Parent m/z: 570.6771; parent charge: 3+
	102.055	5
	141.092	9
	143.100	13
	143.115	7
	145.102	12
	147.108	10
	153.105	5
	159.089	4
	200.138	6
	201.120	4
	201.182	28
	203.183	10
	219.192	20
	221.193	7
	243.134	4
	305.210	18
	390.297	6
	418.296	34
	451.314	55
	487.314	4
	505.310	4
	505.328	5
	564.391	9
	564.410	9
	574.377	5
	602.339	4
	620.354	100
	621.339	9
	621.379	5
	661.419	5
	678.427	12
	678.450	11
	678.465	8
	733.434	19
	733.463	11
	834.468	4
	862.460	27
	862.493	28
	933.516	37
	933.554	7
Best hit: [iTRAQ8plex]-ISDLEAVNLK[iTRAQ8plex]
ID confidence: almost certain, 99%
Modifications: an iTRAQ 8-plex tag on the N-terminus and an iTRAQ 8-plex tag on K10 | Calculated monoisotopic mass: 1709.0185 Da | Bonds covered: 9 of 9 | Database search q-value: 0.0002 | Order not fixed by the main ion series: none
What each peak is:
| m/z | ion |
|---|---|
| 451.314 | y(1)+ |
| 564.410 | y(2)+ |
| 678.450 | y(3)+ |
| 418.296 | b(1)+ |
| 505.328 | b(2)+ |
| 620.354 | b(3)+ |
| 733.434 | b(4)+ |
| 862.493 | b(5)+ |
| 933.516 | b(6)+ |
| 661.419 | y(3)-NH3+ |
| 487.314 | b(2)-H2O+ |
| 602.339 | b(3)-H2O+ |
| 390.297 | a(1)+ |
| 243.134 | int. LE |
| 102.055 | imm E |
| 305.210 | cleaved tag |

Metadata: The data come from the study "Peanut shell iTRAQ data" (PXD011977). Organism: Arachis hypogaea. Sample conditions: run type: fraction series; material: shell; extract: high-pH reversed-phase peptide fraction; itraq channels: mixed treatment conditions. Digestion: trypsin. The experiment used TripleTOF 5600 as its mass spectrometer.